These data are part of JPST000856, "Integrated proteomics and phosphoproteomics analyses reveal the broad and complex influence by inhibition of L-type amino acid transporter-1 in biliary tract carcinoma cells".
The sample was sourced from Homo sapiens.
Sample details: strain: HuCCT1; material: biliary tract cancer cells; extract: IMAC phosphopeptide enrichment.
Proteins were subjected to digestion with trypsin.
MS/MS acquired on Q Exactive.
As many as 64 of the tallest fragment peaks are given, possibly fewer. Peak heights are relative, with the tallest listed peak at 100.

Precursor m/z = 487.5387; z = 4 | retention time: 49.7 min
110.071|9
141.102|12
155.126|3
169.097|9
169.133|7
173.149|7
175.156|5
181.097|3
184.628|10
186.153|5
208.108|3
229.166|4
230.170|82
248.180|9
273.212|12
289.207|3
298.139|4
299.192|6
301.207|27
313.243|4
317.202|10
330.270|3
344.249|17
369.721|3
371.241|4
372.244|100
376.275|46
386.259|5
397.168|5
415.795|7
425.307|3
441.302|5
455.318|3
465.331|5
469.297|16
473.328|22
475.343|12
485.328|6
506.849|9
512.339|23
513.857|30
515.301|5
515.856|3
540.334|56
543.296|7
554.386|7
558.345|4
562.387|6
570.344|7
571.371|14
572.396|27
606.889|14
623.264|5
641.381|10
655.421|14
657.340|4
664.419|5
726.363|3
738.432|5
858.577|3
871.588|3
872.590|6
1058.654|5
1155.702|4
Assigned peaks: y1 +K[TMT6plex] = 376.28, y2 +V = 475.34, y3 +P = 572.40, b1 +[TMT6plex]-A = 301.21, b2 +A = 372.24, b3 +P = 469.30, b4 +A = 540.33, y3-H2O = 554.39, y5-H3PO4++ = 506.85, y6-H3PO4++ = 571.37, y7-H3PO4++ = 606.89, a1 = 273.21, a2 = 344.25, a3 = 441.30, a4 = 512.34, int. AP-CO = 141.10, int. AP = 169.10, int. PAE = 298.14, int. AEK[TMT6plex] = 558.35, whole tag = 230.17
Sequence: [TMT6plex]-AAPAPAEK[TMT6plex]T[Phospho]PVK[TMT6plex]
Confidence: near certain, 99%
Modified residues: a TMT 6/10/11-plex tag on the N-terminus, a TMT 6/10/11-plex tag on K8, phosphorylation on T9 and a TMT 6/10/11-plex tag on K12
Elemental formula: C77[13C]12H151N17[15N]3O25P
Precursor mass error: +2.4 ppm
Share of listed intensity explained: 64%
Backbone bonds with an ion: 7 of 11
Protein: Histone H1.4 (H1-4, P10412)
Location: 10-21
Specificity: one end was not made by the enzyme
Residues the ladder does not order: P5-T9